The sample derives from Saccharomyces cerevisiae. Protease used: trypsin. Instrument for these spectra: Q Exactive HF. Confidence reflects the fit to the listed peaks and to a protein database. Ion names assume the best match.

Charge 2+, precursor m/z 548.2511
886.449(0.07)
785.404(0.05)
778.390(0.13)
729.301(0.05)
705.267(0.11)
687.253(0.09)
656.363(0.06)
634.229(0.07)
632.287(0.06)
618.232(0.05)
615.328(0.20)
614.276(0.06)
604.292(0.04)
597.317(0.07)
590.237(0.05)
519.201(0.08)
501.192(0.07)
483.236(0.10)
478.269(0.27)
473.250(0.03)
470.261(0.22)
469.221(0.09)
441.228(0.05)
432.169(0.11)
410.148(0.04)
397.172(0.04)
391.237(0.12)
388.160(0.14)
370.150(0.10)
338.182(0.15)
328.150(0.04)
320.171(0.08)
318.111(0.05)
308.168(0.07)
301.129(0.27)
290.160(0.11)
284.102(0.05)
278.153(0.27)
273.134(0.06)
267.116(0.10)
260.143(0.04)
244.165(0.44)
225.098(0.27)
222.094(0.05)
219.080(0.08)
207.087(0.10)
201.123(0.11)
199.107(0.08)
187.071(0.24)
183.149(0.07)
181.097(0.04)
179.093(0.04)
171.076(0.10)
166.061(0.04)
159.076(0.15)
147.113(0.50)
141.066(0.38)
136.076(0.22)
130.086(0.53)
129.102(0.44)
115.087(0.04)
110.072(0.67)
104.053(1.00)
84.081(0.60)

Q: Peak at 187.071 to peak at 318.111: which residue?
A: The observed gap, 131.040, agrees with the residue mass of methionine (M), 131.040.

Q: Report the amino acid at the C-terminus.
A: Lysine, written K.

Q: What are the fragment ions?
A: 84.08 is K-NH3 immonium, 104.05 is M immonium, 110.07 is H immonium, 129.10 is y1-H2O, 130.09 is y1-NH3, 136.08 is Y immonium, 147.11 is y1, 159.08 is a2, 187.07 is b2, 201.12 is int(SL), 207.09 is int(HS-H2O), 225.10 is int(HS), 260.14 is y2-H2O, 273.13 is int(YH-CO), 278.15 is y2, 301.13 is int(YH), 308.17 is y5^2, 318.11 is b3, 320.17 is int(HSL-H2O), 338.18 is int(HSL), 370.15 is int(YHS-H2O), 388.16 is int(YHS), 391.24 is y3, 432.17 is int(MYH), 469.22 is int(HSLM), 478.27 is y4, 519.20 is int(MYHS), 590.24 is a5, 597.32 is y5-H2O, 615.33 is y5, 618.23 is b5, 687.25 is b6-H2O, 705.27 is b6, 778.39 is y6

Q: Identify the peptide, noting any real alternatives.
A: ADMYHSLMK
Conf.: confident, 99%
Competing matches: nothing close

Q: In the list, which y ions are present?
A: y1, y2, y3, y4, y5 and y6.